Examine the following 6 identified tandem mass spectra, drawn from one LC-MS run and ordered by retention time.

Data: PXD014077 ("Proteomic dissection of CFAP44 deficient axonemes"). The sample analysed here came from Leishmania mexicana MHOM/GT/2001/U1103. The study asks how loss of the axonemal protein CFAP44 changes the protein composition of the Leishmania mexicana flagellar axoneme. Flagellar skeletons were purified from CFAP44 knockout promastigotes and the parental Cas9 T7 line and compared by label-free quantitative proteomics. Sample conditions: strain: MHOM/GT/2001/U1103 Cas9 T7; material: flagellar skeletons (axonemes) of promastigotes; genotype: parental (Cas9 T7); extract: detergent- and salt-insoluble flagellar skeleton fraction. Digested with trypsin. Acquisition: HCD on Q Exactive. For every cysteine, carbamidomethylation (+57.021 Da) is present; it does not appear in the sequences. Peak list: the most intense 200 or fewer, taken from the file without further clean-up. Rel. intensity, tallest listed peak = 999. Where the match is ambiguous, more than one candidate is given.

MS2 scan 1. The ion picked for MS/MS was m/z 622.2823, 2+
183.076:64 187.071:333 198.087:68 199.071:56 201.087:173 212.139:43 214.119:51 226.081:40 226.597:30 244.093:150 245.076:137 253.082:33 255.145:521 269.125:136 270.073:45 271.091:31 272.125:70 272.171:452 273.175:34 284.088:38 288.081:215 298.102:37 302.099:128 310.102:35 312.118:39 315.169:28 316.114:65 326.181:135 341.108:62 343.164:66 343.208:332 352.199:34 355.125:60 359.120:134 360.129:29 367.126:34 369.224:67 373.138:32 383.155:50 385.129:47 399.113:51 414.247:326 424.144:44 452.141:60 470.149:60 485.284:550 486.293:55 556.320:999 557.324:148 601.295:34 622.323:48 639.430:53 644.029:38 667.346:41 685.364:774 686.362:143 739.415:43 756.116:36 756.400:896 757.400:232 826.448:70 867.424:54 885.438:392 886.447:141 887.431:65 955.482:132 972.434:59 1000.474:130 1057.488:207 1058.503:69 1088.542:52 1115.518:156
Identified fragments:
| m/z | ion |
|---|---|
| 272.171 | y2 +PR |
| 343.208 | y3 +A |
| 414.247 | y4 +A |
| 485.284 | y5 +A |
| 556.320 | y6 +A |
| 685.364 | y7 +E |
| 756.400 | y8 +A |
| 885.438 | y9 +E |
| 1000.474 | y10 +D |
| 1057.488 | y11 +G |
| 187.071 | b2 +AD |
| 244.093 | b3 +G |
| 359.120 | b4 +D |
| 255.145 | y2-NH3 |
| 326.181 | y3-NH3 |
| 667.346 | y7-H2O |
| 867.424 | y9-H2O |
| 226.081 | b3-H2O |
| 341.108 | b4-H2O |
| 470.149 | b5-H2O |
| 183.076 | int. EA-H2O |
| 201.087 | int. EA |
| 214.119 | int. AAA |
| 245.076 | int. DE |
| 272.125 | int. AEA |
| 284.088 | int. GDE-H2O |
| 288.081 | int. DGD |
| 298.102 | int. DEA-H2O |
| 302.099 | int. GDE |
| 316.114 | int. DEA |
| 343.164 | int. AEAA |
| 373.138 | int. GDEA |
| 273.175 | y2+i |
| 557.324 | y6+i |
| 686.362 | y7+i |
| 757.400 | y8+i |
| 886.447 | y9+i |
Proposed peptides:
  ADGDEAEAAAAPR 0.99
Chemical formula: C49H78N16O22
Theoretical neutral mass: 1242.5477 Da
Backbone bonds with an ion: 10 of 12
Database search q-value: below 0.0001
From protein: Cilia- and flagella-associated protein 206 (LMXM_36_6030, E9AU38)
Stretches of unproven order: A1-D2, P12-R13
Probably co-isolated: KCESQELPPR, charge 2, m/z 622.31; its peaks: y3 369.224, y6 739.415, y7 826.448, y8 955.482, y9 1115.518

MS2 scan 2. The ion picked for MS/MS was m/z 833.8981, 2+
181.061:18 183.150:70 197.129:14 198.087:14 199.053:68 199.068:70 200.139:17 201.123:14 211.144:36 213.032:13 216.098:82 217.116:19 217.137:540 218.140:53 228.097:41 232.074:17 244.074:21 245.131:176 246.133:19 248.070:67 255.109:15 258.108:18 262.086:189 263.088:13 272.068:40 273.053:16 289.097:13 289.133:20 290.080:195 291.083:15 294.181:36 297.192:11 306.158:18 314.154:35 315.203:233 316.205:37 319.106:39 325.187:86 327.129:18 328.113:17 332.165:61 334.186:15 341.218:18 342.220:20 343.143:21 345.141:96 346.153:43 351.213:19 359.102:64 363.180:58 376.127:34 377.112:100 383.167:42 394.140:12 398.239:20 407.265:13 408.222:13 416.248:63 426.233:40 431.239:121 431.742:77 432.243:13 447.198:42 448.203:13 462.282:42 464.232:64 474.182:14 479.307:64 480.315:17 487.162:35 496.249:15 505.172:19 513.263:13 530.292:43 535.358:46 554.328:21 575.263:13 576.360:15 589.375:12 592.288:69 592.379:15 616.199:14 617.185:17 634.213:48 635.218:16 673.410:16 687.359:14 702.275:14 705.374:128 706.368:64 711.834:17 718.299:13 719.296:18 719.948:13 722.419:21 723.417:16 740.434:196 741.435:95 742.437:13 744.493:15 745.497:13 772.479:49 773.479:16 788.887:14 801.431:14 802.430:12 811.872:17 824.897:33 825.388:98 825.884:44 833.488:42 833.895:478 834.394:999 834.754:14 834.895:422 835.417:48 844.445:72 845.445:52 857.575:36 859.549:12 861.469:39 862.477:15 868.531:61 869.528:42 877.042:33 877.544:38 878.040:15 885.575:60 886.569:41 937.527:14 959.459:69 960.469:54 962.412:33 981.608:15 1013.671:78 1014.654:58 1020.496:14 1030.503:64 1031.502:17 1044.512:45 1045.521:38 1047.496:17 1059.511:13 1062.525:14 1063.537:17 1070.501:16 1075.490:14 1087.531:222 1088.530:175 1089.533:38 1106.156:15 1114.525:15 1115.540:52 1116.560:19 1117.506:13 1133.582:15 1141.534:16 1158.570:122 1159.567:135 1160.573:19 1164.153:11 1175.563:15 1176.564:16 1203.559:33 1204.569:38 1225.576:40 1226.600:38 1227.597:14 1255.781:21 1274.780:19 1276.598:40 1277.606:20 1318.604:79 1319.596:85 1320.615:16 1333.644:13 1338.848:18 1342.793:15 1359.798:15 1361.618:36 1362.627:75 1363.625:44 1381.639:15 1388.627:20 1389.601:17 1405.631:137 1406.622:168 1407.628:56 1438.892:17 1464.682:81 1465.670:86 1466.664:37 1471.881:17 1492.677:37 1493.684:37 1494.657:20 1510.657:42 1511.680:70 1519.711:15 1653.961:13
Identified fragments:
| m/z | ion |
|---|---|
| 306.158 | y2 +MR |
| 363.180 | y3 +G |
| 464.232 | y4 +T |
| 592.288 | y5 +Q |
| 705.374 | y6 +L |
| 861.469 | y7 +R |
| 431.239 | y7²⁺ |
| 711.834 | y13²⁺ |
| 245.131 | b2 +ML |
| 332.165 | b3 +S |
| 962.412 | b9 |
| 1075.490 | b10 +L |
| 1203.559 | b11 +Q |
| 1361.618 | b13 +TG |
| 1492.677 | b14 +M |
| 289.133 | y2-NH3 |
| 346.153 | y3-NH3 |
| 447.198 | y4-NH3 |
| 575.263 | y5-NH3 |
| 687.359 | y6-H2O |
| 844.445 | y7-NH3 |
| 959.459 | y8-NH3 |
| 1030.503 | y9-NH3 |
| 1087.531 | y10-NH3 |
| 1158.570 | y11-NH3 |
| 1318.604 | y12-NH3 |
| 1405.631 | y13-NH3 |
| 314.154 | b3-H2O |
| 474.182 | b4-H2O |
| 217.137 | a2 |
| 1175.563 | a11 |
| 1464.682 | a14 |
| 824.897 | precursor-H2O²⁺ |
| 825.388 | precursor-NH3²⁺ |
| 833.895 | precursor²⁺ |
| 289.097 | int. CAG |
| 319.106 | int. SCA |
| 376.127 | int. SCAG |
| 218.140 | a2+i |
| 246.133 | b2+i |
| 431.742 | y7²⁺+i |
| 432.243 | y7²⁺+2i |
| 448.203 | y4-NH3+i |
| 825.884 | precursor-NH3²⁺+i |
| 845.445 | y7-NH3+i |
| 862.477 | y7+i |
| 960.469 | y8-NH3+i |
| 1031.502 | y9-NH3+i |
| 1088.530 | y10-NH3+i |
| 1089.533 | y10-NH3+2i |
| 1159.567 | y11-NH3+i |
| 1160.573 | y11-NH3+2i |
| 1176.564 | a11+i |
| 1204.569 | b11+i |
| 1493.684 | b14+i |
Proposed peptides:
  MLSCAGADRLQTGMR 0.99
Chemical formula: C65H115N23O22S3
Theoretical neutral mass: 1665.7749 Da
Backbone bonds with an ion: 9 of 14
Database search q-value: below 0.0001
From protein: Putative 60S ribosomal protein L10 (LMXM_04_0750, E9AK58)
Stretches of unproven order: M1-L2, C4-D8
Probably co-isolated: CESQELPPRKPPVIKPINTPAK, charge 3, m/z 833.80; its peaks: b2 290.080, y3 315.203, b3 377.112, y4 416.248, b4 505.172, y5 530.292, b5 634.213, y7 740.434, y9 981.608, y12 1274.780

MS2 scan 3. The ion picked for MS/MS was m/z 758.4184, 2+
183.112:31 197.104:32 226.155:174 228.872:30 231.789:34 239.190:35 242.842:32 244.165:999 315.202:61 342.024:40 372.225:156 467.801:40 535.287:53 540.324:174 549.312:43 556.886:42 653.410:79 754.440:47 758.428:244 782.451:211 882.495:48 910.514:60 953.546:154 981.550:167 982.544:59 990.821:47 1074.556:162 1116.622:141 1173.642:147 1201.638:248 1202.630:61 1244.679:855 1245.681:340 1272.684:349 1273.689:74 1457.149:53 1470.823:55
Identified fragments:
| m/z | ion |
|---|---|
| 244.165 | y2 +PK |
| 315.202 | y3 +A |
| 372.225 | y4 +G |
| 535.287 | y5 +Y |
| 540.324 | b5 |
| 653.410 | b6 +I |
| 782.451 | b7 +E |
| 910.514 | b8 +Q |
| 981.550 | b9 +A |
| 1201.638 | b11 +YG |
| 1272.684 | b12 +A |
| 226.155 | y2-H2O |
| 197.104 | b2-NH3 |
| 1173.642 | a11 |
| 1244.679 | a12 |
| 1245.681 | a12+i |
| 1273.689 | b12+i |
Proposed peptides:
  GRNVIIEQAYGAPK 0.99
Chemical formula: C67H110N20O20
Theoretical neutral mass: 1514.8205 Da
Backbone bonds with an ion: 8 of 13
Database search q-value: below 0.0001
Stretches of unproven order: G1-I5, P13-K14

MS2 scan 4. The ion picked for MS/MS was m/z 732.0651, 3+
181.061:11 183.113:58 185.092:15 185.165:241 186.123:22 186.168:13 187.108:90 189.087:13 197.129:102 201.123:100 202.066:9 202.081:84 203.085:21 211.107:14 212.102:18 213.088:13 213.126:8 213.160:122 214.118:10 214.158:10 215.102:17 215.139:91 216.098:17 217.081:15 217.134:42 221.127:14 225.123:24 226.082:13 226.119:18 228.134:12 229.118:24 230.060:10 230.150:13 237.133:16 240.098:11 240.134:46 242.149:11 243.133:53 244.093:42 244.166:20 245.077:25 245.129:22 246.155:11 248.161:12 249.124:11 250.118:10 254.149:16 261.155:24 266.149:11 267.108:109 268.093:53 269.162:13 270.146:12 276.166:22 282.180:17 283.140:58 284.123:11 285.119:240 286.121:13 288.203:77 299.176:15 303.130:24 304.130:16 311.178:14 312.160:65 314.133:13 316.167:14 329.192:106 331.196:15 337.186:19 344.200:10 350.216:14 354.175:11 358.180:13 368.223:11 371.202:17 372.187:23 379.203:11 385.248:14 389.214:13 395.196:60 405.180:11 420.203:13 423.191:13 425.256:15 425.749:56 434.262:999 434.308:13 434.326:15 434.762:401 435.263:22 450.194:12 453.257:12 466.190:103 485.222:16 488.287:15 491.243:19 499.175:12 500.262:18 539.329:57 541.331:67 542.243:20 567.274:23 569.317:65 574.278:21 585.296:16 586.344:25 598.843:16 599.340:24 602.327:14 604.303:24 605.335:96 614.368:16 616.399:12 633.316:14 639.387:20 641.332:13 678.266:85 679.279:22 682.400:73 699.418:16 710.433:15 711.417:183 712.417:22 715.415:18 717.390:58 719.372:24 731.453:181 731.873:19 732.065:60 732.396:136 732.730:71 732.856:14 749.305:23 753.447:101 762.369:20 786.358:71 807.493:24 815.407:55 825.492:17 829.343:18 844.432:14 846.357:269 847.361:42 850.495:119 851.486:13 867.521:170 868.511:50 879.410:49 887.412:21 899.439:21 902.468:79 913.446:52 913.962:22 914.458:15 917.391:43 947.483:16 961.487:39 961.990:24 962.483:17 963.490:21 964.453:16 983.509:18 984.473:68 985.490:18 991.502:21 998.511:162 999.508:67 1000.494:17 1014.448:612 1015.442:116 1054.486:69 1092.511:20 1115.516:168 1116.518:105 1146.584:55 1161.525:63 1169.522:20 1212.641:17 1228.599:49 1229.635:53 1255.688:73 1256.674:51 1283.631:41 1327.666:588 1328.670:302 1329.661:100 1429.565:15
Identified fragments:
| m/z | ion |
|---|---|
| 329.192 | y3 +PGR |
| 586.344 | y5 +TR |
| 699.418 | y6 +L |
| 350.216 | y6²⁺ |
| 867.521 | y8 +PA |
| 434.262 | y8²⁺ |
| 598.843 | y11²⁺ +TLD |
| 991.502 | y18²⁺ |
| 213.160 | b2 +VI |
| 344.200 | b3 +M |
| 998.511 | b9 |
| 1212.641 | b11 +TL |
| 1327.666 | b12 +D |
| 569.317 | y5-NH3 |
| 682.400 | y6-NH3 |
| 753.447 | y7-NH3 |
| 850.495 | y8-NH3 |
| 425.256 | y8-H2O²⁺ |
| 425.749 | y8-NH3²⁺ |
| 491.243 | b9-NH3²⁺ |
| 185.165 | a2 |
| 732.065 | precursor³⁺ |
| 282.180 | int. PAL |
| 284.123 | int. DPA |
| 286.121 | int. MAT-H2O |
| 304.130 | int. MAT |
| 314.133 | int. PDT |
| 316.167 | int. IMA |
| 539.329 | int. PALTR |
| 542.243 | int. PDTLD |
| 186.168 | a2+i |
| 434.762 | y8²⁺+i |
| 435.263 | y8²⁺+2i |
| 732.396 | precursor³⁺+i |
| 732.730 | precursor³⁺+2i |
| 999.508 | b9+i |
| 1328.670 | b12+i |
Proposed peptides:
  VIMATNRPDTLDPALTRPGR 0.90
Chemical formula: C93H160N30O29S
Theoretical neutral mass: 2193.1688 Da
Backbone bonds with an ion: 8 of 19
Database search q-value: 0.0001
From protein: Proteasome regulatory ATPase subunit 1 (LMXM_22_0570, E9AVN9)
Stretches of unproven order: V1-I2, A4-D9, T10-L11, P13-A14, T16-R17, P18-R20
Probably co-isolated: NSTFPAPAPDMCR, charge 2, m/z 732.32; its peaks: b2 202.081, b3 303.130, y3 466.190, y5 678.266, y6 749.305, y7 846.357, y9 1014.448, y10 1161.525

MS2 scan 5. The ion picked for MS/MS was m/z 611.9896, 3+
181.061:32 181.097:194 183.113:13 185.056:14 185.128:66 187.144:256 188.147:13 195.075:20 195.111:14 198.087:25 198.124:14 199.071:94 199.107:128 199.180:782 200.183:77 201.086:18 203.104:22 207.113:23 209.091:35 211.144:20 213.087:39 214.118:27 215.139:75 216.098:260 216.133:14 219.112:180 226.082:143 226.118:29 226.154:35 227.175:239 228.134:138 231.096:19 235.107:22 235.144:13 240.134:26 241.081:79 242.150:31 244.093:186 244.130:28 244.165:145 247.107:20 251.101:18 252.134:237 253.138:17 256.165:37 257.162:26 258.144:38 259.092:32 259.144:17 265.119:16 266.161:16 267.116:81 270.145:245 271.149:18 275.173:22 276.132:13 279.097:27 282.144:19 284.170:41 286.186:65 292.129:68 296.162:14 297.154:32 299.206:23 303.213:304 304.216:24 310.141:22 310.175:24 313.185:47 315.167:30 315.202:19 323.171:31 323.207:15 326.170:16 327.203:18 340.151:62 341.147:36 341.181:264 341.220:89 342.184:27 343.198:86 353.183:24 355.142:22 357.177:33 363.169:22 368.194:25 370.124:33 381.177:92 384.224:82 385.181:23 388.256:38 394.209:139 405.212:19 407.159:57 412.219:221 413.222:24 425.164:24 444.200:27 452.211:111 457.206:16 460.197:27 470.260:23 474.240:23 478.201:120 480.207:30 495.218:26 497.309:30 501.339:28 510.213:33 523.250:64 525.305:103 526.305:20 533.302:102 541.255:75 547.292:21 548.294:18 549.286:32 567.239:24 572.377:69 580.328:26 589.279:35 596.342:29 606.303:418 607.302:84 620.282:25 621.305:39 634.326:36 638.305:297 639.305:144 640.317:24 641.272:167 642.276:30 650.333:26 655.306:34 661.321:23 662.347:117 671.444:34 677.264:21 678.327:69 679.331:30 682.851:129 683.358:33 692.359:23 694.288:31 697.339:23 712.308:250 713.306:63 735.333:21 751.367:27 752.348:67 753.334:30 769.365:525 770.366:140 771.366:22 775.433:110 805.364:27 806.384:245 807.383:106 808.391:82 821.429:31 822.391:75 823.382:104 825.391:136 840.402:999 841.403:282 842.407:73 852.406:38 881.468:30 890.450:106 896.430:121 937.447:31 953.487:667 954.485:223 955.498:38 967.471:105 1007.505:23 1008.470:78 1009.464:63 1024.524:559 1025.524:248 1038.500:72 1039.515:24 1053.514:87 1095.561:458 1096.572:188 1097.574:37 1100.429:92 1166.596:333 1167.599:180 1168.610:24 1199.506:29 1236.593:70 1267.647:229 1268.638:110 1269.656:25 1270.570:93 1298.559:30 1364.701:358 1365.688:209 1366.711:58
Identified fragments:
| m/z | ion |
|---|---|
| 303.213 | y2 +RK |
| 549.286 | y4 +MD |
| 606.303 | y5 +G |
| 769.365 | y6 +Y |
| 840.402 | y7 +A |
| 953.487 | y8 +I |
| 1024.524 | y9 +A |
| 1095.561 | y10 +A |
| 1166.596 | y11 +A |
| 1267.647 | y12 +T |
| 634.326 | y12²⁺ |
| 1364.701 | y13 +P |
| 682.851 | y13²⁺ |
| 227.175 | b2 +II |
| 341.220 | b3 +N |
| 470.260 | b4 +E |
| 881.468 | b9 |
| 286.186 | y2-NH3 |
| 589.279 | y5-NH3 |
| 822.391 | y7-H2O |
| 823.382 | y7-NH3 |
| 1007.505 | y9-NH3 |
| 323.207 | b3-H2O |
| 199.180 | a2 |
| 181.097 | int. PT-H2O |
| 185.128 | int. AI |
| 199.107 | int. PT |
| 207.113 | int. AY-CO |
| 214.118 | int. AAA |
| 216.098 | int. NE-CO |
| 226.082 | int. NE-H2O |
| 226.118 | int. TAA-H2O |
| 228.134 | int. IN |
| 235.107 | int. AY |
| 244.093 | int. NE |
| 244.130 | int. TAA |
| 252.134 | int. PTA-H2O |
| 256.165 | int. AAI |
| 270.145 | int. PTA |
| 292.129 | int. AYG |
| 315.167 | int. TAAA |
| 327.203 | int. AAAI |
| 341.147 | int. NEP |
| 341.181 | int. PTAA |
| 357.177 | int. INE |
| 405.212 | int. IAYG |
| 412.219 | int. PTAAA |
| 460.197 | int. GMDR |
| 525.305 | int. PTAAAI |
| 200.183 | a2+i |
| 253.138 | int. PTA-H2O+i |
| 271.149 | int. PTA+i |
| 304.216 | y2+i |
| 342.184 | int. PTAA+i |
| 413.222 | int. PTAAA+i |
| 526.305 | int. PTAAAI+i |
| 607.302 | y5+i |
| 683.358 | y13²⁺+i |
| 770.366 | y6+i |
| 771.366 | y6+2i |
| 841.403 | y7+i |
| 842.407 | y7+2i |
| 954.485 | y8+i |
| 1025.524 | y9+i |
| 1096.572 | y10+i |
| 1097.574 | y10+2i |
| 1167.599 | y11+i |
| 1168.610 | y11+2i |
Proposed peptides:
  IINEPTAAAIAYGMDRK 0.99
Chemical formula: C80H132N22O25S
Theoretical neutral mass: 1832.9455 Da
Backbone bonds with an ion: 13 of 16
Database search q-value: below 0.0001
From protein: Heat shock 70 kDa protein (LMXM_26_1240, E9AYA3)
Stretches of unproven order: M14-D15, R16-K17

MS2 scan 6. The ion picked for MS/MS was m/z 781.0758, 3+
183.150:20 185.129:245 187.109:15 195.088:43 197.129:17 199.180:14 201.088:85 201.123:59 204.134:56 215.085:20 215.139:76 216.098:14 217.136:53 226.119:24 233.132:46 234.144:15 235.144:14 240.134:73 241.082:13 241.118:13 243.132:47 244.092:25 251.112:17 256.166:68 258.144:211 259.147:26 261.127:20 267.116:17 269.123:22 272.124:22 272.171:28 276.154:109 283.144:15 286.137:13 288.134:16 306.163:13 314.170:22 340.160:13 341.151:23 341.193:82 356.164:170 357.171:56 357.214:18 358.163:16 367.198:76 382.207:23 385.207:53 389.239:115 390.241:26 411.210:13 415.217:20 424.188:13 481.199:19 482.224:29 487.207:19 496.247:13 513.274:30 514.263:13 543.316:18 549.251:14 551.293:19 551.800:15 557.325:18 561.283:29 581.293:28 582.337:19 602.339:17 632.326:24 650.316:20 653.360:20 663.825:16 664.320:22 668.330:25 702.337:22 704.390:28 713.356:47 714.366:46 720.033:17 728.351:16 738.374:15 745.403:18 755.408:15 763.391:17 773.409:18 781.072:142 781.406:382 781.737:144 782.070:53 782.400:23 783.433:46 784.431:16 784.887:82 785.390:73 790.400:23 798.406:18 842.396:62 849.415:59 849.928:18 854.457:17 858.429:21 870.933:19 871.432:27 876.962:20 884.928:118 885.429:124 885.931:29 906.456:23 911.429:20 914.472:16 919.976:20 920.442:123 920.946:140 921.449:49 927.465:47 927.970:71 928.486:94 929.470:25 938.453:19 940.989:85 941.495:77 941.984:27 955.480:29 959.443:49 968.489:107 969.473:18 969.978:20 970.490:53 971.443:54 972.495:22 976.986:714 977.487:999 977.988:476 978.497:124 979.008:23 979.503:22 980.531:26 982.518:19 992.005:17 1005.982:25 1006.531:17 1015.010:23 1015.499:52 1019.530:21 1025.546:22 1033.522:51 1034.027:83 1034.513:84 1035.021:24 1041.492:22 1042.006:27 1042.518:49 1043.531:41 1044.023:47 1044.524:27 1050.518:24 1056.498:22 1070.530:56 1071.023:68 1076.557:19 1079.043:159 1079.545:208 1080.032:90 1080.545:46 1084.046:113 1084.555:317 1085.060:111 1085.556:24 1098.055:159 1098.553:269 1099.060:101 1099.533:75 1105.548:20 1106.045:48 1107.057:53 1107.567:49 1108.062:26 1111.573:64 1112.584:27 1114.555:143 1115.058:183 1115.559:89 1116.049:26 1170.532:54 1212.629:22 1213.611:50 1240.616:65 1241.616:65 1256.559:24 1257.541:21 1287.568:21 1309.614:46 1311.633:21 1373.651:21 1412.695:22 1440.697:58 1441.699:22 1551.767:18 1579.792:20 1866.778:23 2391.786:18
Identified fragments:
| m/z | ion |
|---|---|
| 276.154 | y2 +EK |
| 389.239 | y3 +L |
| 561.283 | y5 +GD |
| 632.326 | y6 +A |
| 745.403 | y7 +L |
| 551.293 | y10²⁺ +AER |
| 1079.043 | y19²⁺ |
| 1114.555 | y20²⁺ +A |
| 185.129 | b2 +LA |
| 256.166 | b3 +A |
| 385.207 | b4 +E |
| 783.433 | b7 +LER |
| 982.518 | b9 +AQ |
| 1111.573 | b10 +E |
| 1240.616 | b11 +E |
| 1440.697 | b13 +AE |
| 976.986 | b18²⁺ |
| 1033.522 | b19²⁺ +L |
| 1098.055 | b20²⁺ +E |
| 258.144 | y2-H2O |
| 1084.555 | y10-NH3 |
| 1212.629 | y11-H2O |
| 1213.611 | y11-NH3 |
| 849.415 | y15-NH3²⁺ |
| 970.490 | y17-NH3²⁺ |
| 1034.513 | y18-H2O²⁺ |
| 1070.530 | y19-NH3²⁺ |
| 1105.548 | y20-H2O²⁺ |
| 1106.045 | y20-NH3²⁺ |
| 367.198 | b4-H2O |
| 357.214 | a4 |
| 1412.695 | a13 |
| 781.072 | precursor³⁺ |
| 201.088 | int. AE |
| 215.139 | int. EL-CO |
| 243.132 | int. EL |
| 244.092 | int. AGD |
| 272.124 | int. AAE |
| 314.170 | int. AEL |
| 358.163 | int. DLE |
| 259.147 | y2-H2O+i |
| 390.241 | y3+i |
| 551.800 | y10²⁺+i |
| 781.406 | precursor³⁺+i |
| 781.737 | precursor³⁺+2i |
| 782.070 | precursor³⁺+3i |
| 784.431 | b7+i |
| 977.487 | b18²⁺+i |
| 977.988 | b18²⁺+2i |
| 978.497 | b18²⁺+3i |
| 1034.027 | b19²⁺+i |
| 1035.021 | y18-H2O²⁺+i |
| 1071.023 | y19-NH3²⁺+i |
| 1079.545 | y19²⁺+i |
| 1085.556 | y10-NH3+i |
| 1098.553 | b20²⁺+i |
| 1099.060 | b20²⁺+2i |
| 1112.584 | b10+i |
| 1115.058 | y20²⁺+i |
| 1115.559 | y20²⁺+2i |
| 1241.616 | b11+i |
| 1441.699 | b13+i |
Proposed peptides:
  LAAELERAQEEAERLAGDLEK 0.99
Chemical formula: C98H165N29O37
Theoretical neutral mass: 2340.1921 Da
Backbone bonds with an ion: 15 of 20
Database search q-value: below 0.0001
From protein: Flagellar attachment zone protein (LMXM_33_0690, E9B4N8)
Stretches of unproven order: L5-R7, A8-Q9, A12-E13, G17-D18